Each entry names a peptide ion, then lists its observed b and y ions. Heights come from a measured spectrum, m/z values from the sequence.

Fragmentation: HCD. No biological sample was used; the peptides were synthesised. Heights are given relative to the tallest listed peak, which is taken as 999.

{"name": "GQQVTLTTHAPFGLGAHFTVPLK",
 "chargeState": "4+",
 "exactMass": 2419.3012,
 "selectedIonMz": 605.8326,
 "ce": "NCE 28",
 "mass_to_charge": [670.039, 703.061, 186.087, 692.393, 314.146, 598.661, 636.356, 413.214, 357.250, 796.441, 727.911, 147.113, 897.489, 421.250, 1004.554, 745.748, 564.979, 531.296, 570.332, 846.965, 969.552, 954.031, 841.493, 519.272, 557.366, 483.754, 485.279, 726.386, 461.931, 1054.089, 643.866, 514.262, 541.821, 456.769],
 "relInt": [999, 958, 262, 260, 234, 201, 197, 105, 104, 90, 83, 82, 75, 58, 57, 56, 54, 54, 44, 44, 41, 30, 29, 24, 24, 23, 23, 20, 18, 17, 17, 15, 11, 9],
 "ann": ["y19^3", "y20^3", "b2", "y13^2", "b3", "y17^3", "y18^3", "b4", "y3", "y15^2", "y14^2", "y1", "y17^2", "y7^2", "y19^2", "y21^3", "y16^3", "y15^3", "y11^2", "y16^2", "y9", "y18^2", "y7", "b10^2", "y5", "b9^2", "y9^2", "b14^2", "y13^3", "y20^2", "y12^2", "b5", "y10^2", "y8^2"]}

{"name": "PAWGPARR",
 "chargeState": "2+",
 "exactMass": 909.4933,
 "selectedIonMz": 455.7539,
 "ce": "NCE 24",
 "mass_to_charge": [371.709, 175.119, 169.097, 736.389, 556.331, 407.228, 742.411, 402.257, 499.310, 412.198, 355.176, 813.448, 278.669],
 "relInt": [999, 703, 617, 610, 518, 470, 419, 310, 294, 274, 185, 134, 43],
 "ann": ["y6^2", "y1", "b2", "b7", "y5", "y7^2", "y6", "y3", "y4", "b4", "b3", "y7", "y5^2"]}

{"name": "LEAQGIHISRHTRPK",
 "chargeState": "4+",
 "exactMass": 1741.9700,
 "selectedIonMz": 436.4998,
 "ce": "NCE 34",
 "mass_to_charge": [651.381, 566.328, 715.410, 497.799, 500.955, 377.888, 622.870, 243.134, 441.257, 434.590, 750.929, 638.373, 477.276, 147.113, 543.969, 244.166, 532.962, 397.741, 319.690, 499.251],
 "relInt": [999, 526, 230, 211, 160, 118, 117, 108, 99, 82, 56, 51, 46, 44, 39, 35, 33, 20, 13, 10],
 "ann": ["y11^2", "y9^2", "y12^2", "y8^2", "y13^3", "y9^3", "y10^2", "b2", "y7^2", "y11^3", "y13^2", "y5", "y12^3", "y1", "y14^3", "y2", "b14^3", "y6^2", "y5^2", "b5"]}

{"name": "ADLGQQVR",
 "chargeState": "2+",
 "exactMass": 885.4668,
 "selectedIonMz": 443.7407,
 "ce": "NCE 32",
 "mass_to_charge": [587.326, 700.410, 530.305, 402.246, 187.071, 175.119, 274.187, 815.437, 350.709, 300.155, 265.656, 357.177, 294.167, 485.235],
 "relInt": [999, 291, 188, 136, 114, 110, 83, 78, 28, 17, 13, 4, 3, 2],
 "ann": ["y5", "y6", "y4", "y3", "b2", "y1", "y2", "y7", "y6^2", "b3", "y4^2", "b4", "y5^2", "b5"]}

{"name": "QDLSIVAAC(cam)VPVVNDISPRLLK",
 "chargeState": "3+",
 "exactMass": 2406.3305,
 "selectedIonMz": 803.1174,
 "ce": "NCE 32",
 "mass_to_charge": [1350.810, 675.909, 244.093, 1055.621, 1154.689, 357.177, 713.467, 876.495, 826.551, 444.209, 626.435, 805.458, 926.030, 147.113, 798.436, 187.144, 941.578, 557.293, 958.466],
 "relInt": [999, 459, 311, 208, 164, 160, 137, 121, 120, 100, 90, 90, 82, 58, 54, 51, 47, 44, 44],
 "ann": ["y12", "y12^2", "b2", "y9", "y10", "b3", "y6", "y16^2", "y7", "b4", "y5", "y14^2", "y17^2", "y1", "b8", "y3^2", "y8", "b5", "b9"]}

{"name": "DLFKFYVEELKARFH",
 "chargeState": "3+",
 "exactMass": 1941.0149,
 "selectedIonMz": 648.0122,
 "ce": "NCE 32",
 "mass_to_charge": [719.878, 156.077, 783.925, 658.378, 530.283, 229.118, 857.459, 646.343, 386.235, 651.350, 771.462, 814.413, 900.505, 1029.548, 329.693, 564.812, 515.277, 913.482, 459.246, 376.187, 450.756, 1128.616, 1171.567, 1042.524, 303.145, 1291.679, 504.282, 706.877],
 "relInt": [999, 843, 651, 526, 513, 464, 425, 349, 288, 235, 230, 191, 175, 145, 136, 131, 127, 85, 76, 72, 72, 68, 67, 63, 57, 46, 38, 28],
 "ann": ["y11^2", "y1", "y12^2", "y5", "y4", "b2", "y13^2", "y10^2", "y6^2", "b5", "y6", "b6", "y7", "y8", "y5^2", "y9^2", "y8^2", "b7", "y3", "b3", "y7^2", "y9", "b9", "b8", "y2", "y10", "b4", "b11^2"]}

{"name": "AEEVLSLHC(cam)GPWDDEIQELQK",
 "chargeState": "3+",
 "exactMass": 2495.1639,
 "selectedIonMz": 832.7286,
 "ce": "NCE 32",
 "mass_to_charge": [201.087, 330.130, 1034.494, 877.894, 645.357, 977.952, 517.298, 758.441, 1148.549, 1002.510, 388.255, 429.198, 1457.691, 1117.537, 1084.028, 275.171, 147.113, 1617.721, 887.483, 934.436, 1400.669, 1096.509, 542.282, 700.838, 1303.616, 879.457, 869.872, 629.314, 809.364, 1754.780, 379.724, 1738.738],
 "relInt": [999, 792, 350, 273, 222, 219, 200, 191, 178, 176, 175, 170, 154, 151, 146, 142, 114, 113, 105, 64, 60, 52, 49, 49, 44, 40, 39, 34, 32, 27, 24, 22],
 "ann": ["b2", "b3", "y17^2", "y14^2", "y5", "y16^2", "y4", "y6", "y19^2", "y8", "y3", "b4", "y12", "y9", "y18^2", "y2", "y1", "y13", "y7", "y15^2", "y11", "b10", "b5", "y11^2", "y10", "b8", "b15^2", "b6", "y13^2", "y14", "y6^2", "b15"]}

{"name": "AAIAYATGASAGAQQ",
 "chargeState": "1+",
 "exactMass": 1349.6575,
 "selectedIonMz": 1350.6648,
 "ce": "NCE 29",
 "mass_to_charge": [790.409, 490.266, 719.372, 561.303, 689.321, 327.203, 275.135, 662.351, 1005.500, 877.441, 474.231, 861.406, 403.194, 632.300, 256.166, 1076.537, 948.479, 1024.469, 346.172, 1095.506, 1204.596, 147.076],
 "relInt": [999, 519, 480, 458, 417, 376, 351, 316, 255, 254, 243, 224, 209, 175, 170, 158, 129, 113, 101, 84, 71, 43],
 "ann": ["b9", "b5", "b8", "b6", "y8", "b4", "y2", "b7", "b12", "b10", "y5", "y10", "y4", "y7", "b3", "b13", "b11", "y11", "y3", "y12", "b14", "y1"]}